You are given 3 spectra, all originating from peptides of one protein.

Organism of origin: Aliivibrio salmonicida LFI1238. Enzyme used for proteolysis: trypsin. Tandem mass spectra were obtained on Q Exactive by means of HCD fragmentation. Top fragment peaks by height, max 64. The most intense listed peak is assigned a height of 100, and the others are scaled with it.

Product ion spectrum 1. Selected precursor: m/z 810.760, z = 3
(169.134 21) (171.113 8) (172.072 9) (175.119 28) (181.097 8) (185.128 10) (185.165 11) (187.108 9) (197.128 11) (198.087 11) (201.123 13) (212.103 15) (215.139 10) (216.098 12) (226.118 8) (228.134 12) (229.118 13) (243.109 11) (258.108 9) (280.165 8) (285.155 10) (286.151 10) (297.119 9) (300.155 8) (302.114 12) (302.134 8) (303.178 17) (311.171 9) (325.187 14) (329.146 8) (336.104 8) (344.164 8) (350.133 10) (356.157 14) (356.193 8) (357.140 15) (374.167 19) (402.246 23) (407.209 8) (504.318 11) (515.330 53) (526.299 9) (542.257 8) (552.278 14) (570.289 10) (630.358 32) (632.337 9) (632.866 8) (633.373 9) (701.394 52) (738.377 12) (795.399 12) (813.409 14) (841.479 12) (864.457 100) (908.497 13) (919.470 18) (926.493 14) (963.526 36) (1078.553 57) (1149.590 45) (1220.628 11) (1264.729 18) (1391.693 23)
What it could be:
  QSGTPVSVGLLGNAADVYADIVQR, very high
Identified fragments:
- 169.13: int(PV-CO)
- 171.11: int(GL)
- 172.07: int(GN)
- 175.12: y1
- 187.11: int(VS)
- 197.13: int(PV)
- 198.09: b2-H2O
- 201.12: int(DI-CO)
- 216.10: b2
- 228.13: int(VQ)
- 229.12: int(DI)
- 243.11: int(GNA)
- 258.11: int(AAD)
- 285.16: int(LGN)
- 286.15: y2-NH3
- 300.16: int(ADI)
- 303.18: y2
- 350.13: int(YAD)
- 356.16: b4-H2O
- 356.19: int(LGNA)
- 357.14: b4-NH3
- 374.17: b4
- 402.25: y3
- 515.33: y4
- 552.28: b6-H2O
- 570.29: b6
- 630.36: y5
- 701.39: y6
- 738.38: b8-H2O
- 795.40: b9-H2O
- 813.41: b9
- 864.46: y7
- 926.49: b10
- 963.53: y8
- 1078.55: y9
- 1149.59: y10
- 1220.63: y11
- 1391.69: y13

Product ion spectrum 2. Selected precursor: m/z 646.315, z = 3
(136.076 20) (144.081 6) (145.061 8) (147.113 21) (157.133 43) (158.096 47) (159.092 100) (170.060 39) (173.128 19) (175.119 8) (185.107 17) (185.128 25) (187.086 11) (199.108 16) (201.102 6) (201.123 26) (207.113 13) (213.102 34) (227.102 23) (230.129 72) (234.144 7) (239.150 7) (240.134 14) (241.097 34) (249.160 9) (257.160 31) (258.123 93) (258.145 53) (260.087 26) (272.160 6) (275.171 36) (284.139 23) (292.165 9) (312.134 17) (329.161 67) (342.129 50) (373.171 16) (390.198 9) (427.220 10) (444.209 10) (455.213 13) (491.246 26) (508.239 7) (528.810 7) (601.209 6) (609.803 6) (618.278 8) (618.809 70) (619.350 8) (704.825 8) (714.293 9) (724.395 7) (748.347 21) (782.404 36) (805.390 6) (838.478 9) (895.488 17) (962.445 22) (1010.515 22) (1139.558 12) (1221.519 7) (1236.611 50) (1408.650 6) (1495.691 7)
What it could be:
  WAALSGDPEDIYKTDQK, very high
Identified fragments:
- 136.08: imm(Y)
- 145.06: int(SG)
- 147.11: y1
- 157.13: int(AL-CO)
- 159.09: imm(W)
- 173.13: int(LS-CO)
- 185.13: int(AL)
- 199.11: int(PE-CO)
- 201.12: int(LS)
- 227.10: int(PE)
- 230.13: a2
- 257.16: y2-H2O
- 258.12: b2
- 258.15: y2-NH3
- 260.09: int(SGD)
- 272.16: int(ALS)
- 275.17: y2
- 292.17: int(YK)
- 329.16: b3
- 342.13: int(DPE)
- 373.17: y3-NH3
- 390.20: y3
- 455.21: int(PEDI)
- 491.25: y4
- 508.24: int(YKTD)
- 609.80: y10-H2O++
- 618.28: int(PEDIY)
- 618.81: y10++
- 748.35: y13++
- 782.40: y6
- 895.49: y7
- 1010.52: y8
- 1139.56: y9
- 1236.61: y10
- 1408.65: y12
- 1495.69: y13

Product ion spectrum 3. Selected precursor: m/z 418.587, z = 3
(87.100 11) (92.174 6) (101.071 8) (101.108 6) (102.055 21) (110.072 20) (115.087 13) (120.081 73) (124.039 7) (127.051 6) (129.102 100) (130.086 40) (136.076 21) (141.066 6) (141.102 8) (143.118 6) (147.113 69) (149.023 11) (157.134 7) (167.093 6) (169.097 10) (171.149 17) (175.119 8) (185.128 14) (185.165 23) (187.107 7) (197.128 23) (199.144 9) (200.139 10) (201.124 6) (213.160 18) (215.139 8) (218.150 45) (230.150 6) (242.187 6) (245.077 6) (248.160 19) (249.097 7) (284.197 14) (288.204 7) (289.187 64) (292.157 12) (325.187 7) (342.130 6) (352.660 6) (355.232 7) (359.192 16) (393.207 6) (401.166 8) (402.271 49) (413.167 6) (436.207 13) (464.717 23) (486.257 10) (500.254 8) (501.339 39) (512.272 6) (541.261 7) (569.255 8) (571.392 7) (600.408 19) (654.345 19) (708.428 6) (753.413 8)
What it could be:
  LKDEPAVVIAAK, very high
Identified fragments:
- 101.11: imm(K)
- 102.06: imm(E)
- 129.10: y1-H2O
- 130.09: y1-NH3
- 147.11: y1
- 200.14: y2-H2O
- 201.12: y2-NH3
- 218.15: y2
- 242.19: b2
- 284.20: int(VIA)
- 289.19: y3
- 292.16: b5++
- 342.13: int(DEP)
- 355.23: int(VIAA)
- 402.27: y4
- 413.17: int(DEPA)
- 486.26: b4
- 501.34: y5
- 600.41: y6
- 654.35: b6
- 753.41: b7

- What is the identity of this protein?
  Urocanate hydratase (hutU, B6ERX7).

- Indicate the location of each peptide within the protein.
  QSGTPVSVGLLGNAADVYADIVQR (236-259), LKDEPAVVIAAK (294-305), WAALSGDPEDIYKTDQK (368-384).

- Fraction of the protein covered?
  The protein has 564 residues and they cover 53 of them (9%).